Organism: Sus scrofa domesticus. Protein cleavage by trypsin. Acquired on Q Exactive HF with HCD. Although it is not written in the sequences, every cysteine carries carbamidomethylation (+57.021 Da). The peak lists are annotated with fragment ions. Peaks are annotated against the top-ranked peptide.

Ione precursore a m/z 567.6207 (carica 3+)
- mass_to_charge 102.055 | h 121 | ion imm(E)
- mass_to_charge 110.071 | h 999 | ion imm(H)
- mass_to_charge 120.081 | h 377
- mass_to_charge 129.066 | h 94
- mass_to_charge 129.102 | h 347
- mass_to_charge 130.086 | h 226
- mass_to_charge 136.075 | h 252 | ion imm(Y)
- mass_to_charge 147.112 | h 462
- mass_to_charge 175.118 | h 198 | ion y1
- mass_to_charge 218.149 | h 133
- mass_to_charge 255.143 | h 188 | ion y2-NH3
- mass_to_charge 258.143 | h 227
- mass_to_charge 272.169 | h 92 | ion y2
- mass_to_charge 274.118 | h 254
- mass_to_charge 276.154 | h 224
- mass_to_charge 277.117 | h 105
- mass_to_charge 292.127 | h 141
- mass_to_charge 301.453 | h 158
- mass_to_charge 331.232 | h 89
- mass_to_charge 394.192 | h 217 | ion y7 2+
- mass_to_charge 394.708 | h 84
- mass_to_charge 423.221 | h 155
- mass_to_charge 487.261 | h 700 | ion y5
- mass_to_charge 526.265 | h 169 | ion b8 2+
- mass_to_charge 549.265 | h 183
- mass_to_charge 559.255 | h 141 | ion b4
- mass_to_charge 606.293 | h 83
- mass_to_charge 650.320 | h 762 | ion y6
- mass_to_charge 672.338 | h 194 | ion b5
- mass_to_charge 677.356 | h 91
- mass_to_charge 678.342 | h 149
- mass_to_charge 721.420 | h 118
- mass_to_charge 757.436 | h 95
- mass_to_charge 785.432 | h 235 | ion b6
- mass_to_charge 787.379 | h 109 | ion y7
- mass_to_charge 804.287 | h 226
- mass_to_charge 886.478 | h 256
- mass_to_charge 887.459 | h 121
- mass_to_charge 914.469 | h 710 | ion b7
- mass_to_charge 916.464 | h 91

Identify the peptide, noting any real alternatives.
- WRESLLEHYGGTPR, 0.99

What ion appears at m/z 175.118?
m/z 175.118 = y1; the last residue (R), charge 1+.